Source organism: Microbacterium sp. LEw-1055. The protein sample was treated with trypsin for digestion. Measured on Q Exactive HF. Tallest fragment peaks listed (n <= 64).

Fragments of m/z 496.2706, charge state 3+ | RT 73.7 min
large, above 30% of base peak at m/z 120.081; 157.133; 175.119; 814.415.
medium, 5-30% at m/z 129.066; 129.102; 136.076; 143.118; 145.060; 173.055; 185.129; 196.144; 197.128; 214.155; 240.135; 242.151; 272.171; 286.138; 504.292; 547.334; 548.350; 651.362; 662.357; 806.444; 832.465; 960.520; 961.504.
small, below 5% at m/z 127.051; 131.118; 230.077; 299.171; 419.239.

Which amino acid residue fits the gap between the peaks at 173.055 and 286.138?
The separation is 113.083, consistent with leucine or isoleucine (L/I) at residue mass 113.084.

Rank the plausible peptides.
DGLQIQGLDKFPR - 99%

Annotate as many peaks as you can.
- 120.08: imm. F
- 175.12: y1
- 547.33: y4
- 272.17: y2
- 832.47: y7
- 960.52: y8
- 286.14: b3
- 662.36: y5
- 173.06: b2
- 145.06: a2
- 419.24: y3
- 299.17: internal-GLQ

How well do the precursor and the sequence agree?
The error is -2.7 ppm, given a calculated m/z of 496.2719.

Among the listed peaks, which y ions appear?
y1, y2, y3, y4, y5, y7 and y8.

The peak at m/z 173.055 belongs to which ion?
The peak at m/z 173.055 belongs to b2, i.e. the first 2 residues (DG), charge 1+.

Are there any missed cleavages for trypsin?
The count is 1, after K10.